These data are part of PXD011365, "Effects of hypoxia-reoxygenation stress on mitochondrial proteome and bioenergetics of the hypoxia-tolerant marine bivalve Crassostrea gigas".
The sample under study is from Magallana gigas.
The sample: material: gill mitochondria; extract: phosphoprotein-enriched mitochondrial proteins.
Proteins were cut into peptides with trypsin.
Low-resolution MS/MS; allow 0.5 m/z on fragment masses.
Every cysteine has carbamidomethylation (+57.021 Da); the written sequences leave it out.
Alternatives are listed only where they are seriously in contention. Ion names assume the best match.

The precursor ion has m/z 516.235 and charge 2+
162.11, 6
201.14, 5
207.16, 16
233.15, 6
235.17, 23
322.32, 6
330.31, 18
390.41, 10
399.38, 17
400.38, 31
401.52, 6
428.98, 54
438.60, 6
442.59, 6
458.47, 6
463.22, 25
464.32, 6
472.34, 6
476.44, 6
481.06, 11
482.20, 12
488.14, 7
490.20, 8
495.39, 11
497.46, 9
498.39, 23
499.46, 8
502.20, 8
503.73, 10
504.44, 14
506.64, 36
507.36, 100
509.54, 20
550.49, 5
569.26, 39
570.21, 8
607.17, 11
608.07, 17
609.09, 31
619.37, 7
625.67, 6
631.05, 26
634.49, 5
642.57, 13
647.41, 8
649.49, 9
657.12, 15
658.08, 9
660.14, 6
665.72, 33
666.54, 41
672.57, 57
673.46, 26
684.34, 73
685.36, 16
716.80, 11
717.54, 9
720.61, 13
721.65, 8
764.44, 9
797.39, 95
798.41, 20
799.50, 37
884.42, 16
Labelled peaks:
ion	m/z
y2	322.32
y3	482.20
y4	569.26
y5	684.34
y6	797.39
y6^2+	399.38
y7	884.42
b2	235.17
b4	463.22
a2	207.16
p-H2O^2+	507.36
y4 isotope	570.21
y5 isotope	685.36
y6 isotope	798.41
Matches:
1. FSLDSCFR, probability 99%
PTMs: only the fixed ones
Elemental formula: C45H66N12O14S
Calculated monoisotopic mass: 1030.4542 Da
Intensity explained: 38%
Bond coverage: 6 of 7
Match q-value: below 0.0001
Species: Magallana gigas
Precursor neutral mass: 1030.455 Da
Order not shown by the fragments: F7-R8